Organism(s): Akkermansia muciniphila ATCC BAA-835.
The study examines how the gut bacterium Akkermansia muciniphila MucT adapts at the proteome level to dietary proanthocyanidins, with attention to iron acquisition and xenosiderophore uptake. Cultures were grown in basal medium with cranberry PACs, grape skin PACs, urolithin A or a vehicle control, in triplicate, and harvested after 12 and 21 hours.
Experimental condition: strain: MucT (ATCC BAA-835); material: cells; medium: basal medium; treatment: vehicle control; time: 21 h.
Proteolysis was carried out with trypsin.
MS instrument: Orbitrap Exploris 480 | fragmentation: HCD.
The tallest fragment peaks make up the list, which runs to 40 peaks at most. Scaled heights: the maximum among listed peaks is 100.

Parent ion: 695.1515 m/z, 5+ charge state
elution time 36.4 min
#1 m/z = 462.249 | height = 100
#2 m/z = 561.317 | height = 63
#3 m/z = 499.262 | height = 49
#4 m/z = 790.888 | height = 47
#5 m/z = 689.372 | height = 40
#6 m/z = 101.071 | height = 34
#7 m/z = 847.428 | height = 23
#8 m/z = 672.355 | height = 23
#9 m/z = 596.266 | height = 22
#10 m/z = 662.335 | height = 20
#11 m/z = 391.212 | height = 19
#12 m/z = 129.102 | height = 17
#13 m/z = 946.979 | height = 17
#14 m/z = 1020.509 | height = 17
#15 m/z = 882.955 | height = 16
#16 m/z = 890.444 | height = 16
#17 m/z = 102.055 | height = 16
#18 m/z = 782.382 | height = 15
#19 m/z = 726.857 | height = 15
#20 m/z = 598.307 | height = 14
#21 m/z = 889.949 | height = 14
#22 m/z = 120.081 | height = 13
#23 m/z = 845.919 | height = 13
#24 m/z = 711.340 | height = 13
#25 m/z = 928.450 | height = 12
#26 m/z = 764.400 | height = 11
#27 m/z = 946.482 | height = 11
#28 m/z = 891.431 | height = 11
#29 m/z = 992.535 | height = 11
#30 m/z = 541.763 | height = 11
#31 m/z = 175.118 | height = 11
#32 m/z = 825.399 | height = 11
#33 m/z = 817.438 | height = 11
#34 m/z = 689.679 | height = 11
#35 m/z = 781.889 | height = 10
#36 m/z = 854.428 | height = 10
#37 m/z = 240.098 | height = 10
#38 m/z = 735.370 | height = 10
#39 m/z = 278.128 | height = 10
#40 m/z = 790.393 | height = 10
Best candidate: RAAAEPDNKELQEQLAQFSKEAAEQQVALCR (confidence 0.99)
Mods: none
Calculated mass: 3470.7212 Da
Mass error: -0.0 ppm
Intensity explained: 86%
Bonds covered: 19 of 30
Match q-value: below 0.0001
Organism: Akkermansia muciniphila
Observed mass: 3470.721 Da
Stretches of unproven order: R1-E5, P6-D7, N8-E10, S19-A23
Fragment ions:
imm. Q	101.071
imm. E	102.055
imm. F	120.081
y1+	175.118
y2+	278.128
y3+	391.212
y4+	462.249
b5+	499.262
b10++	541.763
y5+	561.317
b11++	598.307
b12++	662.335
y6-NH3+	672.355
y6+	689.372
b7+	711.340
b13++	726.857
b14-H2O++	781.889
b14-NH3++	782.382
y14++	790.393
b14++	790.888
y7+	817.438
y15-NH3++	845.919
b15++	847.428
y15++	854.428
b16++	882.955
y16++	889.949
y16++ isotope	890.444
b25+++	928.450
y8+	946.482
b17++	946.979
b18++	1020.509